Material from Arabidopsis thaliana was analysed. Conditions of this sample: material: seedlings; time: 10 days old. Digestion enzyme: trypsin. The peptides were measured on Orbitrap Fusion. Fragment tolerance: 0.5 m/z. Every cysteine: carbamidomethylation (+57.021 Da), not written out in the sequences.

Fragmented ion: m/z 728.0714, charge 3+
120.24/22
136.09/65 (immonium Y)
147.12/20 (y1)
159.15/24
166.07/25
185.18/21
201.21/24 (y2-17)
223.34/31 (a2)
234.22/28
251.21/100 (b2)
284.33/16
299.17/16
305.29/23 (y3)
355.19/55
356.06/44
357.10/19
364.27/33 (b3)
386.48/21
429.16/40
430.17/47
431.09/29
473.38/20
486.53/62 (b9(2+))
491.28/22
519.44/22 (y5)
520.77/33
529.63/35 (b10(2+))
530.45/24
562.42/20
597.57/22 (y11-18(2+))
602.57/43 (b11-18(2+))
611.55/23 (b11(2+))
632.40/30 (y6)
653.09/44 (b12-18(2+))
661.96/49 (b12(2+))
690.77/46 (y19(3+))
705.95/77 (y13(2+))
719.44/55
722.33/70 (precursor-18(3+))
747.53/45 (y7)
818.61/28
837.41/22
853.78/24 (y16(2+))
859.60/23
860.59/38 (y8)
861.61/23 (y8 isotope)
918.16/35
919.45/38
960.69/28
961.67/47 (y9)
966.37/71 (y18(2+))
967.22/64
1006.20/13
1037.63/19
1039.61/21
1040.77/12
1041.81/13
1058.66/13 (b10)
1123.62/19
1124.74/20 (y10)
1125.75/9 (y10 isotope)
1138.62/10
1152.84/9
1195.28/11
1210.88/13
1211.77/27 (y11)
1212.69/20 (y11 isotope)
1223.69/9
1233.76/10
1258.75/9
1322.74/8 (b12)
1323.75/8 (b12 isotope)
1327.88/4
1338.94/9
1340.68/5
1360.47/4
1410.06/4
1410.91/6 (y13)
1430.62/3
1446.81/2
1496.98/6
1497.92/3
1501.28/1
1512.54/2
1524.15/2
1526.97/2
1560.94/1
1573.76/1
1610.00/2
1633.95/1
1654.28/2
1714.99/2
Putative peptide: LHLIAHSAQSYTIDLTLSAK (confidence 90%)